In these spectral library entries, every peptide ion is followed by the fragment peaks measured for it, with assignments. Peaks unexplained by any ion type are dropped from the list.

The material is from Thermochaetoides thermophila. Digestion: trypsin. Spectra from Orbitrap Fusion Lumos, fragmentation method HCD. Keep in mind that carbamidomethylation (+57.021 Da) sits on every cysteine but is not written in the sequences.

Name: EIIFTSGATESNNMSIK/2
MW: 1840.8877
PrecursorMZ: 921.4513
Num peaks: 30
215.139 77 a2
221.128 8 int FT-CO
225.123 13 b2-H2O
231.113 6 int FT-H2O
233.164 18 int IF-CO
243.134 100 b2
249.123 12 int FT
260.196 10 y2
261.160 18 int IF
338.207 20 b3-H2O
344.198 10 int IFT-H2O
347.228 14 y3
356.218 34 b3
362.208 10 int IFT
485.276 7 b4-H2O
586.325 8 b5-H2O
706.353 11 y6
793.386 35 y7
905.408 9 y8-NH3
1023.476 50 y9
1094.510 12 y10
1151.535 48 y11
1220.548 10 y12-H2O
1238.567 52 y12
1321.607 10 y13-H2O
1322.598 11 y13-NH3
1339.613 52 y13
1468.672 11 y14-H2O
1486.683 28 y14
1487.687 30 y14 iso1
Posterior probability: 99%